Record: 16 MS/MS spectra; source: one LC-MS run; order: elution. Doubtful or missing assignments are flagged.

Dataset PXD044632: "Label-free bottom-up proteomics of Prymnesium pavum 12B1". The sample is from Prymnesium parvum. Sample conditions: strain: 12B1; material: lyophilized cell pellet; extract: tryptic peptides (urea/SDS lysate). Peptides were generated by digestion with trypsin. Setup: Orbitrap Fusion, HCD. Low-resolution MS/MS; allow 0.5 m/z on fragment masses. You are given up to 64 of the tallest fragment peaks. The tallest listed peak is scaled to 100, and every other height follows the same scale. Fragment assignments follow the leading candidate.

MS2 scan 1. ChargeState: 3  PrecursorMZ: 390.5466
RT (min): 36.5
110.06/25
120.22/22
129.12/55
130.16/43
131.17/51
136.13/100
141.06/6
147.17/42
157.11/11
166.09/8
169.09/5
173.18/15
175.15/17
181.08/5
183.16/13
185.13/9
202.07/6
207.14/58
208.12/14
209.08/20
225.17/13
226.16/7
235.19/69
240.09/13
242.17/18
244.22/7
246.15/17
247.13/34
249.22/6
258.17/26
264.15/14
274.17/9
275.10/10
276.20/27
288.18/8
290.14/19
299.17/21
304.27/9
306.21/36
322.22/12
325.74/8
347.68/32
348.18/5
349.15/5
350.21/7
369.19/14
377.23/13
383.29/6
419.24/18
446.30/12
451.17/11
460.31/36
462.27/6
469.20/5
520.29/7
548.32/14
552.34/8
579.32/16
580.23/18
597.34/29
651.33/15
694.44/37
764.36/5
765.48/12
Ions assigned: {"110.06": "imm H", "129.12": "y1-H2O", "136.13": "imm Y", "147.17": "y1", "225.17": "b2-NH3", "242.17": "b2", "258.17": "y2-H2O", "276.20": "y2", "299.17": "y5 2+", "347.68": "y6 2+", "377.23": "a3", "383.29": "y7 2+", "460.31": "y4", "579.32": "y5-H2O", "597.34": "y5", "694.44": "y6", "764.36": "b7-NH3", "765.48": "y7"}
Best match: LQYAPHAIEK
Certainty: 98%
Other contenders: none close
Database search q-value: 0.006

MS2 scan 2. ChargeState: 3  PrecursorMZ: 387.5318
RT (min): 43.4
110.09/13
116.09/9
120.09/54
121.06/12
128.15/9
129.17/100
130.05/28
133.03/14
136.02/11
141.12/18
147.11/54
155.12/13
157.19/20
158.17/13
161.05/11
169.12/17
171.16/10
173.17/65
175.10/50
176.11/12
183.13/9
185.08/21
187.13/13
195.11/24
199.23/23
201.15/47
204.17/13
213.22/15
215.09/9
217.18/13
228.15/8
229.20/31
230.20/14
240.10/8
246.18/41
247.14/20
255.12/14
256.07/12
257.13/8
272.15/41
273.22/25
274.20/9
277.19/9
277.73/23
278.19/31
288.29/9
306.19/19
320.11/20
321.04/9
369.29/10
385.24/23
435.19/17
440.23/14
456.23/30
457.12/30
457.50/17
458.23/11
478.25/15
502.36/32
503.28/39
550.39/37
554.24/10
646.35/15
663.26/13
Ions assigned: no ion series assigned
Best match: no confident match

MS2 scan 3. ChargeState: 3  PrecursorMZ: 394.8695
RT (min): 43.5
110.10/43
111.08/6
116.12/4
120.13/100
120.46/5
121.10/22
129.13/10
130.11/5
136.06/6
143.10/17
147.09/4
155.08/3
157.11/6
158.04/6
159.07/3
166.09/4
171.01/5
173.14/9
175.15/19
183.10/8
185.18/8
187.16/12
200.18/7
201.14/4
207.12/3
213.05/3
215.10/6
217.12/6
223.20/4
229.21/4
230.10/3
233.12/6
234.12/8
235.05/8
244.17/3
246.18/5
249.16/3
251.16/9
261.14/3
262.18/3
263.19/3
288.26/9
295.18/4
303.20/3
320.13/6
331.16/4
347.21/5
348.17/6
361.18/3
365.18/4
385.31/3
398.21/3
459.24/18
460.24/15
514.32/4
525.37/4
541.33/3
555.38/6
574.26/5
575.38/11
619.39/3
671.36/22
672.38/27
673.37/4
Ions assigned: no ion series assigned
Best match: no peptide assigned

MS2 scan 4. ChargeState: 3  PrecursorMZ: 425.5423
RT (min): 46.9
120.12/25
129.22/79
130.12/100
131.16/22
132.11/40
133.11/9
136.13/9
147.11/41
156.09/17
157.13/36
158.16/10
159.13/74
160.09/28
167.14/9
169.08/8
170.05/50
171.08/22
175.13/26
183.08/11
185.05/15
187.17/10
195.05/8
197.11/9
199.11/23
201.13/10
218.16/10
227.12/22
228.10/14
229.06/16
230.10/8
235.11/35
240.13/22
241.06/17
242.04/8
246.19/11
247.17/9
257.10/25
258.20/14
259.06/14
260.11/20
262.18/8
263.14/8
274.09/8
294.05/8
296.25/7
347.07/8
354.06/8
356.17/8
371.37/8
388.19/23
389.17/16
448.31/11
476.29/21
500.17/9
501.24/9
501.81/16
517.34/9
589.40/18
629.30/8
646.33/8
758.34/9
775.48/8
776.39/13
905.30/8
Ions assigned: {"147.11": "y1", "159.13": "imm W", "260.11": "y2", "274.09": "b2", "388.19": "y3 or y6 2+", "500.17": "b4", "501.24": "y8 2+", "517.34": "y4", "629.30": "b5 or y5-NH3", "646.33": "y5", "758.34": "b6 or y6-NH3", "775.48": "y6"}
Best match: WSPEEEEKLK
Certainty: 90%
Other contenders: none close
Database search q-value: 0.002

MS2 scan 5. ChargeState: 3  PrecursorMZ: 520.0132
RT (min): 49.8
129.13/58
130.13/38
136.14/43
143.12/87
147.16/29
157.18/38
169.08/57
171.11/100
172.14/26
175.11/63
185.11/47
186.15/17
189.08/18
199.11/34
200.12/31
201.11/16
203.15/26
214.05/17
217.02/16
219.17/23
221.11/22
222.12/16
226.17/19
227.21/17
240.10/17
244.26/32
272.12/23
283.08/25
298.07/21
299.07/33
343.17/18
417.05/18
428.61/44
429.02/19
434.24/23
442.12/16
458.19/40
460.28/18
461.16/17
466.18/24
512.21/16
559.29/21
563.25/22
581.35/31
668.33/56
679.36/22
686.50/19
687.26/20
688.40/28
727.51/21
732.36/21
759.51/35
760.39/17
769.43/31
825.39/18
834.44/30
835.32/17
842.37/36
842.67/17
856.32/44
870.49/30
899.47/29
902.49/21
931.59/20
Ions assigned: no ion series assigned
Best match: not identified

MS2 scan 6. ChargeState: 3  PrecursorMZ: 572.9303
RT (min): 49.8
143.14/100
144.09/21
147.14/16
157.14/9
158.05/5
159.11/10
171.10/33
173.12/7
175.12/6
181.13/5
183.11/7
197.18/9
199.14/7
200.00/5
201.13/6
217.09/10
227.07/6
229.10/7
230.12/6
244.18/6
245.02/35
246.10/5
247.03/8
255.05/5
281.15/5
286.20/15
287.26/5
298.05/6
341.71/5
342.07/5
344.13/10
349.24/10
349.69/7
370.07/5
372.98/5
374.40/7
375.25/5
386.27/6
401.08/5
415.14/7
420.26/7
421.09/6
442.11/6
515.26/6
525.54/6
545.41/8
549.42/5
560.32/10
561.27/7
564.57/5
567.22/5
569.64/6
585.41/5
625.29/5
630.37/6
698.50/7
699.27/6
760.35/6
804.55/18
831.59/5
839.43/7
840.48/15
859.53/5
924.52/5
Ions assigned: no ion series assigned
Best match: not identified

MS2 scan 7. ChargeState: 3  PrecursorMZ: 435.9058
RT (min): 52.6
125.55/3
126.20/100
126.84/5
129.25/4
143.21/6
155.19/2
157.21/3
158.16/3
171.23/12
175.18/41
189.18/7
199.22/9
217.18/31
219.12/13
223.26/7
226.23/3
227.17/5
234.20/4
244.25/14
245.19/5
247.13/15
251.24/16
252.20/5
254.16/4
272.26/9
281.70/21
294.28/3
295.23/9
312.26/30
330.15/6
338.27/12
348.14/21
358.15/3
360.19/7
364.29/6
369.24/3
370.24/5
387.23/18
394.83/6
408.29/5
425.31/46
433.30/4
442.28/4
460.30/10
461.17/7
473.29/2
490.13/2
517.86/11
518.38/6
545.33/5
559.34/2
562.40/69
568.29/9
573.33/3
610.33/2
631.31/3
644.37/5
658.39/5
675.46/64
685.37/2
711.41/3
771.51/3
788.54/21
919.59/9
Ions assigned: {"157.21": "y1-H2O", "158.16": "y1-NH3", "175.18": "y1", "217.18": "b4 2+", "281.70": "b5 2+", "338.27": "b6 2+", "387.23": "y3", "433.30": "b4", "460.30": "b8 2+", "562.40": "b5", "631.31": "y5", "675.46": "b6", "919.59": "b8"}
Best match: VPVHELEDVLR
Certainty: 40%
Other contenders: none close

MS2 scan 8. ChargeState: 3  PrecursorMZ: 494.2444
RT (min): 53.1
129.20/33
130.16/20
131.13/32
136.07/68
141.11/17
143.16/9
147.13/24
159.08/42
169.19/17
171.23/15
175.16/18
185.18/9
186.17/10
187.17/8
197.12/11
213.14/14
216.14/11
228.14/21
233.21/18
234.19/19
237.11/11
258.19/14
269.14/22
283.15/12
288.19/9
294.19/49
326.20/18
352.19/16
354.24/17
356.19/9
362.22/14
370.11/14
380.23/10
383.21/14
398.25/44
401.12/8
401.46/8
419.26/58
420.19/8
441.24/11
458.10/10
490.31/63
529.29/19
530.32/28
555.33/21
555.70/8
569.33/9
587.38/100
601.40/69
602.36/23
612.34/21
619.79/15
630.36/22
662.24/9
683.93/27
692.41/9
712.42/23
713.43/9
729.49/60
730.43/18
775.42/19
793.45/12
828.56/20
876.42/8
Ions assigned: {"129.20": "y1-H2O", "131.13": "b2 2+", "136.07": "imm Y", "147.13": "y1", "216.14": "y2-H2O", "233.21": "a2", "234.19": "y2", "288.19": "y3-NH3", "294.19": "y7 2+", "362.22": "y4", "380.23": "b3-H2O", "398.25": "b3", "419.26": "y5", "420.19": "y5 iso1", "490.31": "y6", "529.29": "b4", "587.38": "y7", "612.34": "b5-H2O", "630.36": "b5", "775.42": "b6-H2O", "793.45": "b6", "876.42": "b7-H2O"}
Best match: FIHMTYTPAGGASK
Certainty: 99%
Other contenders: none close
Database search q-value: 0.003

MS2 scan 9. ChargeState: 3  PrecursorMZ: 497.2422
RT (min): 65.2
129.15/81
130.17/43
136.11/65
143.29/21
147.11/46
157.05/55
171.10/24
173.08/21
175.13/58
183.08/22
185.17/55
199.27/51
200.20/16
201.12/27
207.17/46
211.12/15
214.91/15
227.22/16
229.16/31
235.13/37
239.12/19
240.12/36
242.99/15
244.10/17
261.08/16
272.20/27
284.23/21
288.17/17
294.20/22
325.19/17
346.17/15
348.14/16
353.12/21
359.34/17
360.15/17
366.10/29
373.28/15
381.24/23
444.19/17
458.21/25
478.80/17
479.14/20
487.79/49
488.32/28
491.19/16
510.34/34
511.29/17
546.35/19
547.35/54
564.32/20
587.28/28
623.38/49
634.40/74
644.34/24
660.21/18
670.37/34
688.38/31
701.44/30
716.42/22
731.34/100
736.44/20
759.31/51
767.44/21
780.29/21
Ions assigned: {"129.15": "a1", "175.13": "y1", "244.10": "a2", "272.20": "b2", "294.20": "b4 2+", "359.34": "y3", "458.21": "b3", "547.35": "y5", "587.28": "b4", "634.40": "y6", "688.38": "b5", "731.34": "y7", "759.31": "b6"}
Best match: RDWETAPSGMLAR
Certainty: 98%
Other contenders: none close
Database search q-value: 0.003

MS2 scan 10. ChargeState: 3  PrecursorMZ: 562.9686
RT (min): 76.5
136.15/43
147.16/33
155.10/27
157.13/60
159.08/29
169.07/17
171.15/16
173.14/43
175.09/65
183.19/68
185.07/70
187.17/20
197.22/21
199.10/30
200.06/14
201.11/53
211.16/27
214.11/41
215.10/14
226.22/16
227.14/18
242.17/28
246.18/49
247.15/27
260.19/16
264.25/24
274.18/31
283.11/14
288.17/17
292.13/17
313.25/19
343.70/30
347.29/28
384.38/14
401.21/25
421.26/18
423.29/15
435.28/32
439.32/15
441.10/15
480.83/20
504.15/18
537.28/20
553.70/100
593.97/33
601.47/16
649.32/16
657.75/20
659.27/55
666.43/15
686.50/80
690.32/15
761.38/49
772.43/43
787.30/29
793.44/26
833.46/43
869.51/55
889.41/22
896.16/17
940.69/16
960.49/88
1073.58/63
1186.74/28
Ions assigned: {"157.13": "y1-H2O", "173.14": "a2", "175.09": "y1", "201.11": "b2", "274.18": "a3", "480.83": "y8 2+", "537.28": "y9 2+", "593.97": "y10 2+", "657.75": "y11 2+", "690.32": "y5", "761.38": "y6", "787.30": "y14 2+", "889.41": "y7", "960.49": "y8", "1073.58": "y9", "1186.74": "y10"}
Best match: LSTAQLLAQAEEKER
Certainty: 99%
Other contenders: none close
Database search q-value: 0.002

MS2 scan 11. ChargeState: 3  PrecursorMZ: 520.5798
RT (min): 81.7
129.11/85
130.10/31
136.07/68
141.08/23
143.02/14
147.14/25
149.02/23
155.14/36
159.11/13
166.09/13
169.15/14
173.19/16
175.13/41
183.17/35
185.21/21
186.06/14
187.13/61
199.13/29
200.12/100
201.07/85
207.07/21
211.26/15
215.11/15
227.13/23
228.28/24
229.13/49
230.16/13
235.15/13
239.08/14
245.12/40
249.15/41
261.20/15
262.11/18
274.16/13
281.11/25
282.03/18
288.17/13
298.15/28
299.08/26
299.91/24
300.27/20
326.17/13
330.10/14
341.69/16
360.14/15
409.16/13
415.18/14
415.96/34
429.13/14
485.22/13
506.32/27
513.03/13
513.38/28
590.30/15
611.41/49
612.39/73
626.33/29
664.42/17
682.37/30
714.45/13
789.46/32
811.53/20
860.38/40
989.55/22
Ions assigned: {"129.11": "y1-H2O", "136.07": "imm Y", "147.14": "y1", "200.12": "a2", "228.28": "b2", "245.12": "y2-NH3", "262.11": "y2", "341.69": "b6-H2O 2+", "513.38": "y4", "626.33": "y5", "682.37": "b6-H2O", "789.46": "y6", "860.38": "y7", "989.55": "y8"}
Best match: NIEDVEAYLNHDK
Certainty: 99%
Other contenders: none close
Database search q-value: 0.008

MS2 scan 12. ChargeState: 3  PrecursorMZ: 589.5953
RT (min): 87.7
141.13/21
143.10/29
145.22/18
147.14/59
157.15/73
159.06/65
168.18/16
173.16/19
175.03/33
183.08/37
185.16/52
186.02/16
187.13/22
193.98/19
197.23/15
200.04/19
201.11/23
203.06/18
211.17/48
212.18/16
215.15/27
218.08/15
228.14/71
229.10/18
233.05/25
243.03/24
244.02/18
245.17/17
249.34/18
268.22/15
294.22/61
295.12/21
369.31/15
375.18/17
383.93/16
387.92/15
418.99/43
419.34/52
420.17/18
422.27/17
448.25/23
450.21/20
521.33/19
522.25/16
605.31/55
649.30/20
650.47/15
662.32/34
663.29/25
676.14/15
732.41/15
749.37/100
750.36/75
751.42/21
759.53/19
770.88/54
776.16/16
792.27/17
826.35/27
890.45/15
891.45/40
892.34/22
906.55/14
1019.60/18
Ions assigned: no ion series assigned
Best match: unknown

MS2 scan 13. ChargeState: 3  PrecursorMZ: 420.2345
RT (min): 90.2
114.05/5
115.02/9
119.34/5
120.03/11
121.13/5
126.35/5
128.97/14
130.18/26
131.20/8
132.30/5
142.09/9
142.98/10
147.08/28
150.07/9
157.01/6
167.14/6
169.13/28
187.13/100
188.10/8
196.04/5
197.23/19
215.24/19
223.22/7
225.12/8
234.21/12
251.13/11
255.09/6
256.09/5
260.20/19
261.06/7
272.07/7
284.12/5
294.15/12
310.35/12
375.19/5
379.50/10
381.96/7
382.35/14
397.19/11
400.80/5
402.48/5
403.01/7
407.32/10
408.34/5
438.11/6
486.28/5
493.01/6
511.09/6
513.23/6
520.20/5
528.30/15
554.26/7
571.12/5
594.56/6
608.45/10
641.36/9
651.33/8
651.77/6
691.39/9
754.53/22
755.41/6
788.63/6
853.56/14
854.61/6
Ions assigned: no ion series assigned
Best match: no confident match

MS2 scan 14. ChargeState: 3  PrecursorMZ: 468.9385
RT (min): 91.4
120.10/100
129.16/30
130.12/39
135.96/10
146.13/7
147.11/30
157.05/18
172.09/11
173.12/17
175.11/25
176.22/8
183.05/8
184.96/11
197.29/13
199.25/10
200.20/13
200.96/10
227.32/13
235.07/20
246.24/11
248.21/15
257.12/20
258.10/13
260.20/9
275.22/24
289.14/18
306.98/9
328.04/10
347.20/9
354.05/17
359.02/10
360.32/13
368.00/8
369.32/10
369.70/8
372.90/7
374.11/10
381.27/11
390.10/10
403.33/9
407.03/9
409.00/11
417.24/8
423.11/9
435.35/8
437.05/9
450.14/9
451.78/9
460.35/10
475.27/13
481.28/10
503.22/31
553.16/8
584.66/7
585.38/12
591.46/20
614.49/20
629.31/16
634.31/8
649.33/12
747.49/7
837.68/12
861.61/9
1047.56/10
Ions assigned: {"157.05": "y1-H2O", "175.11": "y1", "257.12": "y4 2+", "503.22": "y9 2+"}
Best match: AVSAAARAPPQLPR
Certainty: 25%
Other contenders: KKAATIDTTATVGK - 10%
More than one sequence is compatible with the scan.

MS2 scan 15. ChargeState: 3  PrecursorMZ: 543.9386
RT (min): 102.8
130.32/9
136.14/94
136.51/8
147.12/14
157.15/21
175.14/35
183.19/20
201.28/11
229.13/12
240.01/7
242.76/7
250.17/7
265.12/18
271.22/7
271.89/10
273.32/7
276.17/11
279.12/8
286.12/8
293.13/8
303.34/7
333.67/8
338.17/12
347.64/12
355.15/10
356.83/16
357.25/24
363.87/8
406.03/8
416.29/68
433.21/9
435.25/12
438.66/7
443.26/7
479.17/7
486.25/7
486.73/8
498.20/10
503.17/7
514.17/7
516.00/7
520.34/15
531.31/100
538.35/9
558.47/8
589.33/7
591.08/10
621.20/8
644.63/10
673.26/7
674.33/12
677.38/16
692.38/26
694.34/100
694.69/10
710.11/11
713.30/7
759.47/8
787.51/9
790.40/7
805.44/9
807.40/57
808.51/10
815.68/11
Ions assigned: {"136.14": "imm Y", "147.12": "a2", "157.15": "y1-H2O or b2-H2O", "175.14": "y1", "286.12": "y2-NH3", "303.34": "y2", "338.17": "b3", "416.29": "y3", "531.31": "y4", "677.38": "y5-NH3", "694.34": "y5", "790.40": "y6-NH3", "807.40": "y6", "808.51": "y6 iso1"}
Best match: SSYEAATLLYDLQR
Certainty: 99%
Other contenders: none close
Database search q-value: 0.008

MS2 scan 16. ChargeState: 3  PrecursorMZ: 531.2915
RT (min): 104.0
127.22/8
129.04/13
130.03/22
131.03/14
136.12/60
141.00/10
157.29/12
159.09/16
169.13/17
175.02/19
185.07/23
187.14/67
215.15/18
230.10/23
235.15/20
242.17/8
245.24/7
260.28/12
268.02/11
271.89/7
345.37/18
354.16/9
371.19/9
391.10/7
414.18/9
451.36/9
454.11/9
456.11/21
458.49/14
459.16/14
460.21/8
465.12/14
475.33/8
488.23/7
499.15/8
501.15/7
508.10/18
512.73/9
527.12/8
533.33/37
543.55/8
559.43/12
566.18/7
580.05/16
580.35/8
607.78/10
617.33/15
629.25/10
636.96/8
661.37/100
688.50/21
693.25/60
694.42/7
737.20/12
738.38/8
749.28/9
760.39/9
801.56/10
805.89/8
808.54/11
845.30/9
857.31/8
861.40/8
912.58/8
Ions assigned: {"129.04": "y1-H2O", "136.12": "imm Y", "187.14": "a2", "215.15": "b2", "242.17": "y2-H2O", "260.28": "y2", "488.23": "b9 2+", "607.78": "y11 2+", "617.33": "y5", "688.50": "y6", "801.56": "y7"}
Best match: DVYAITQLATQQLK
Certainty: 95%
Other contenders: none close
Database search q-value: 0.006